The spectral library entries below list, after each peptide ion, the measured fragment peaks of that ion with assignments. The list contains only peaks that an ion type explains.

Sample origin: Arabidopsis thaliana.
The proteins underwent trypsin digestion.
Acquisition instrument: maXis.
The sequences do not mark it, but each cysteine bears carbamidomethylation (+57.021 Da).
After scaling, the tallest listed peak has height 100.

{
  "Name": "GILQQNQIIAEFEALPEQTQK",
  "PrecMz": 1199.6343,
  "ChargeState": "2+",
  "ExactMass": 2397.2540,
  "peaks": [[730.37, 100, "y6"], [1668.91, 26, "b15"], [914.49, 21, "y8"], [1190.63, 14, "p-H2O²⁺"], [843.46, 13, "y7"], [1008.59, 11, "b9"], [1484.77, 11, "b13"], [1503.78, 10, "y13"], [376.22, 10, "y3"], [1319.65, 10, "y11"], [1208.66, 10, "b11"], [782.42, 7, "b7"], [1858.95, 7, "y16"], [1651.87, 6, "b15-NH3"]]
}
Match confidence: confident, 99%

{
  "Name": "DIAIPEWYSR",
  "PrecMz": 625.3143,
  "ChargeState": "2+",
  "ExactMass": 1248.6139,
  "peaks": [[837.39, 100, "y6"], [300.15, 35, "b3"], [229.12, 32, "b2"], [611.29, 14, "y4"], [1021.51, 8, "y8"], [740.34, 8, "y5"], [413.18, 8, "internal PEW"], [950.47, 7, "y7"], [820.37, 5, "y6-NH3"], [425.21, 5, "y3"], [576.24, 5, "internal PEWY"], [201.13, 4, "a2"], [419.20, 3, "y6²⁺"]]
}
Match confidence: confident, 99%